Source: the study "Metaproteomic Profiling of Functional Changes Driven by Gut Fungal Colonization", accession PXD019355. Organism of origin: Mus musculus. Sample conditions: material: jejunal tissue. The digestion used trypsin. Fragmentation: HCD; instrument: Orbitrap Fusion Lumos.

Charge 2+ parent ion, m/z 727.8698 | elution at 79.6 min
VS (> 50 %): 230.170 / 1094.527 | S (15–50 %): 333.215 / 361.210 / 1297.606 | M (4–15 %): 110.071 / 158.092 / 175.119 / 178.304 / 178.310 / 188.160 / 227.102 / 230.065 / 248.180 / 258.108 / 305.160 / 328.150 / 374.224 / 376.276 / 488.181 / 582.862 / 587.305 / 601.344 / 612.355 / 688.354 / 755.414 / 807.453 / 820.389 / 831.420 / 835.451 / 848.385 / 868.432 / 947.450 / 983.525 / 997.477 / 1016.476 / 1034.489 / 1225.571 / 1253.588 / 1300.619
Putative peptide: [+229.1629]-MPETC[+57.0215]VSVFR
How sure: 99%
Close rivals: none
Modifications: a TMT 6/10/11-plex tag on the N-terminus and carbamidomethylation on C5
Chemical formula: C60[13C]4H104N15[15N]O18S2
Monoisotopic mass: 1453.7260 Da
Precursor error: -0.7 ppm
Intensity explained: 68%
Protein match: Pancreatic secretory granule membrane major glycoprotein GP2 (Gp2, Q9D733)
Position in protein: 97-106
Precursor neutral mass: 1453.725 Da
Peaks accounted for: 230.17 tag ion; 1094.53 y9; 333.22 a1; 361.21 b1; 175.12 y1; 868.43 y7; 848.39 b5; 328.15 int(PET); 587.31 b3; 227.10 int(PE); 305.16 y2-NH3; 1016.48 b7-H2O; 488.18 int(PETC[+57.0215]); 1034.49 b7; 158.09 y1-NH3; 997.48 y8; 820.39 a5; 688.35 b4; 947.45 b6